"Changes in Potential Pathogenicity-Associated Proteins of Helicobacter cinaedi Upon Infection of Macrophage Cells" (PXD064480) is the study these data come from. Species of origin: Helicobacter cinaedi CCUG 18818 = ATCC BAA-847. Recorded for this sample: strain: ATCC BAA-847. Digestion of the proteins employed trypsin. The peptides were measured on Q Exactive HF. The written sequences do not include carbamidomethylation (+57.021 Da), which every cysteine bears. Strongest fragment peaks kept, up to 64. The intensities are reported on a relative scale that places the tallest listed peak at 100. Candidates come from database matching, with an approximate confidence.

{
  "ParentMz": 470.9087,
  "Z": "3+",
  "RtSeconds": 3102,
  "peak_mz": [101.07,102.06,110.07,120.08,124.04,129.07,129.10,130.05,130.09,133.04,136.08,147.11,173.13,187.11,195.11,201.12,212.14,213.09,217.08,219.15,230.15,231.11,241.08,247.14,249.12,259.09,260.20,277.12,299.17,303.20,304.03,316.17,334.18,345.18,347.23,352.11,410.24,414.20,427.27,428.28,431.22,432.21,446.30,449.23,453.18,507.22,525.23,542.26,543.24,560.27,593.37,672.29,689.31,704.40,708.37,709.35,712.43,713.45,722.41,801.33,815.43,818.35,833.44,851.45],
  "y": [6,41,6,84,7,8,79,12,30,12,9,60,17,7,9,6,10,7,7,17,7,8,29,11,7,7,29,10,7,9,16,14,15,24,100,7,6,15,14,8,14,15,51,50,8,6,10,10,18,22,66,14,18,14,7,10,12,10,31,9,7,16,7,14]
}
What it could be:
- KTDSQEEFVSLK (prob. 0.99)
Modified residues: none | Elemental formula: C61H99N15O23 | Error: +0.3 ppm | Matched intensity: 77% | Backbone bonds with an ion: 10 of 11
Peaks accounted for: y1 (147.11), y2 (260.20), y3 (347.23), y4 (446.30), y5 (593.37), y6 (722.41), y7 (851.45), b2 (230.15), b3 (345.18), b4 (432.21), b5 (560.27), b6 (689.31), b7 (818.35), y1-H2O (129.10), y1-NH3 (130.09), y6-H2O (704.40), y7-H2O (833.44), b2-H2O (212.14), b4-H2O (414.20), b5-H2O (542.26), b5-NH3 (543.24), b6-NH3 (672.29), b7-NH3 (801.33), int. SL-CO (173.13), int. VS (187.11), int. SL (201.12), int. TD (217.08), int. FV-CO (219.15), int. EE-H2O (241.08), int. FV (247.14), int. EF-CO (249.12), int. EE (259.09), int. EF (277.12), int. FVS-H2O (316.17), int. FVS (334.18), Imm-Q (101.07), Imm-E (102.06), Imm-F (120.08)